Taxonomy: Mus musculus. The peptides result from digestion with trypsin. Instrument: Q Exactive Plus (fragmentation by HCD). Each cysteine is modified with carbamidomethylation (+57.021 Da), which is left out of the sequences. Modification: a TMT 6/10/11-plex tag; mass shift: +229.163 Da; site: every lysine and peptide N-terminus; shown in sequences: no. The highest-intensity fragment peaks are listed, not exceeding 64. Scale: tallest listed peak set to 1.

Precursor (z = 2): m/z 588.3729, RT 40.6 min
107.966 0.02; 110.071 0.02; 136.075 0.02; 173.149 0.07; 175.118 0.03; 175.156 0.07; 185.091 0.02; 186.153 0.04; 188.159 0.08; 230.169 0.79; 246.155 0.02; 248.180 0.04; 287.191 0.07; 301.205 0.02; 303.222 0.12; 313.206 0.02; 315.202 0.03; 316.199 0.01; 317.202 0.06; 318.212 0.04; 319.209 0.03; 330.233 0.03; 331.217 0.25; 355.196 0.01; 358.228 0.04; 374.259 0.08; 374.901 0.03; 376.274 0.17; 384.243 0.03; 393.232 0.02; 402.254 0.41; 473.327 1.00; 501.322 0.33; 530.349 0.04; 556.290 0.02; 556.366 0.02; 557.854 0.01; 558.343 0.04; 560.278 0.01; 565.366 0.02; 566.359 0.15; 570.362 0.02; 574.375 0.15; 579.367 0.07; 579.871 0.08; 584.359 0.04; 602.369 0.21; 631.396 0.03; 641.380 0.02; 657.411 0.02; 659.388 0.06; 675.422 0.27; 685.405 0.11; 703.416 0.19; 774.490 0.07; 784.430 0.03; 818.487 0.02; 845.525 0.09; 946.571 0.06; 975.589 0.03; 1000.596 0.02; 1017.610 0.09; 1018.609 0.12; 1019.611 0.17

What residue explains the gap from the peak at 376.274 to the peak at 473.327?
Gap: 97.053 | Match: proline (P) | Residue mass: 97.053

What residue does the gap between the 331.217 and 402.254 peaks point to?
Gap 71.037: alanine (A), residue mass 71.037.

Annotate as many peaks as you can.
[(376.274, "y1 +K"), (473.327, "y2 +P"), (574.375, "y3 +T"), (675.422, "y4 +T"), (774.490, "y5 +V"), (845.525, "y6 +A"), (331.217, "b1 +T"), (402.254, "b2 +A"), (501.322, "b3 +V"), (602.369, "b4 +T"), (703.416, "b5 +T"), (556.366, "y3-18"), (657.411, "y4-18"), (384.243, "b2-18"), (584.359, "b4-18"), (685.405, "b5-18"), (303.222, "a1"), (374.259, "a2"), (579.367, "p-18^2"), (230.169, "tag ion"), (579.871, "p-18^2 M+1")]

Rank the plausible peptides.
TAVTTPK (0.99)

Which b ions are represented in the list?
b1, b2, b3, b4 and b5.

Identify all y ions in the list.
y1, y2, y3, y4, y5 and y6.

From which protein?
Active breakpoint cluster region-related protein (Abr, Q5SSL4), residues 290 to 296.

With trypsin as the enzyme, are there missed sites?
None present.